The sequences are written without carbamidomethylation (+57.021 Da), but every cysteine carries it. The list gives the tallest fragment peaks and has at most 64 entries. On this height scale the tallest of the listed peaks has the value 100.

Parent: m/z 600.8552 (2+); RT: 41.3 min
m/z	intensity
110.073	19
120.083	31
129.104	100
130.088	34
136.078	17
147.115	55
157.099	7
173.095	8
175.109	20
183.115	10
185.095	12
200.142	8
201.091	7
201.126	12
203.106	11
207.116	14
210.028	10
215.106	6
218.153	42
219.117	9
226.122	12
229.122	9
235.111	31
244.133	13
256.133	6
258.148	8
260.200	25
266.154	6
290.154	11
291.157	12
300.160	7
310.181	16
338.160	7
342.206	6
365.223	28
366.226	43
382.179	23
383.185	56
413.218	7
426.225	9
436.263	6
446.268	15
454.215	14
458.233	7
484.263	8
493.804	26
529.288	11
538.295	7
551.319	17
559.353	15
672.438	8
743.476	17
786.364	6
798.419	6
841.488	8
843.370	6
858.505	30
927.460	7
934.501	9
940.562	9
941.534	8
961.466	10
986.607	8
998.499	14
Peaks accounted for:
147.115,y1+
260.200,y2+
446.268,y4+
559.353,y5+
672.438,y6+
743.476,y7+
858.505,y8+
986.607,y9+
493.804,y9++
551.319,y10++
215.106,b2+
458.233,b4+
129.104,y1-H2O+
130.088,y1-NH3+
256.133,b5-H2O++
300.160,internal-DAI
Top candidate: VDKDAIIGEIK 0.99
Molecular formula: C53H93N13O18
Error: +16.4 ppm
Intensity explained: 36%
Cleavages seen: 9 of 10
Order not shown by the fragments: G8-E9
Probably mixed in: TTAEM(+15.99)IDLYK (2+, m/z 600.80): b2+ 203.106, y2+ 310.181, y4+ 538.295, y6+ 798.419, y7+ 927.460, y8+ 998.499

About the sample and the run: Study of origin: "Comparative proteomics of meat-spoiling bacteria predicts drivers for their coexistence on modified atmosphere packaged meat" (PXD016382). Sample conditions: material: bacterial cells; medium: meat simulation medium; time: exponential growth phase. Proteolysis: trypsin. Instrument used: Q Exactive HF-X. Fragmentation used: HCD.